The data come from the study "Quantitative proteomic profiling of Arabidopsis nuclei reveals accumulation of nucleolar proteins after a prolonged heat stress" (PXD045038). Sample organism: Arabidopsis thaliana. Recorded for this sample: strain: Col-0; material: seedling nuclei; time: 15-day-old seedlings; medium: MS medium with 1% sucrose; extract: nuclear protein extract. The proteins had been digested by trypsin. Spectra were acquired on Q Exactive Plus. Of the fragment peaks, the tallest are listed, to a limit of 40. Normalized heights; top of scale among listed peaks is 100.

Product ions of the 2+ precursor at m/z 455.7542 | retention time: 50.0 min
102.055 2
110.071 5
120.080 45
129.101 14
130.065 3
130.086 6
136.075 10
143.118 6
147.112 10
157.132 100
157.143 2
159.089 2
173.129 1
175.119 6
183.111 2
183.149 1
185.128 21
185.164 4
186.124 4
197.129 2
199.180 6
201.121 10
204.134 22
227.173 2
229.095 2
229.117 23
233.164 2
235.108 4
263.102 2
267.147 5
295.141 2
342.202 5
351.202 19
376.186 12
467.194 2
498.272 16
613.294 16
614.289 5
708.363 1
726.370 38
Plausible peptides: {"AILDFFGK": "99%"}
Bond coverage: 6 of 7
Marked peaks: [(120.080, "Imm-F"), (129.101, "y_1-H2O"), (130.086, "y_1-NH3"), (147.112, "y_1"), (157.132, "a_2"), (185.128, "b_2"), (186.124, "y_2-H2O"), (201.121, "internal LD-CO"), (204.134, "y_2"), (229.117, "internal LD"), (235.108, "internal DF-CO"), (263.102, "internal DF"), (267.147, "internal FF-CO"), (295.141, "internal FF"), (342.202, "internal ILD"), (351.202, "y_3"), (376.186, "internal LDF"), (467.194, "internal DFFG"), (498.272, "y_4"), (613.294, "y_5"), (708.363, "y_6-H2O"), (726.370, "y_6")]